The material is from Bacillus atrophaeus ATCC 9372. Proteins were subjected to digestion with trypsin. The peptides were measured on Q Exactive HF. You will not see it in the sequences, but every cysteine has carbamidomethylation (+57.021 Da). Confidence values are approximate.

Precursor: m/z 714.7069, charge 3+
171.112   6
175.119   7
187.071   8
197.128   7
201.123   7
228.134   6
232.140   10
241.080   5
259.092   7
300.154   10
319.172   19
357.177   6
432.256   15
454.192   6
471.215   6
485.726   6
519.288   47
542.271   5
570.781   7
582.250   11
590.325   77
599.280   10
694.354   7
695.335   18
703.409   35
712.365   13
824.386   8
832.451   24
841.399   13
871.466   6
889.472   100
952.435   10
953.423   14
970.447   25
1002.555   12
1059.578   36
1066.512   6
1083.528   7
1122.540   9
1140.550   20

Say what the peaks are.
- y1 +R, 175.12
- y2 +G, 232.14
- y3 +S, 319.17
- y4 +I, 432.26
- y5 +S, 519.29
- y6 +A, 590.33
- y7 +I, 703.41
- y8 +E, 832.45
- y9 +G, 889.47
- y10 +I, 1002.56
- y11 +G, 1059.58
- b4, 471.22
- b5 +Q, 599.28
- b6 +I, 712.37
- b7 +E, 841.40
- b8 +E, 970.45
- b9 +I, 1083.53
- b10 +G, 1140.55
- y9-H2O, 871.47
- b4-NH3, 454.19
- b5-NH3, 582.25
- b6-H2O, 694.35
- b6-NH3, 695.34
- b8-H2O, 952.44
- b8-NH3, 953.42
- b9-NH3, 1066.51
- b10-H2O, 1122.54
- internal IG, 171.11
- internal GE, 187.07
- internal SI, 201.12
- internal LN, 228.13
- internal EE-H2O, 241.08
- internal EE, 259.09
- internal EIG, 300.15
- internal DQI, 357.18

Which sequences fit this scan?
QLNDQIEEIGIGEIASISGR (99%)

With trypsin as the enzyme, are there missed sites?
No.

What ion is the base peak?
Assignment for m/z 889.472: y9, i.e. the last 9 residues (GEIASISGR), charge 1+.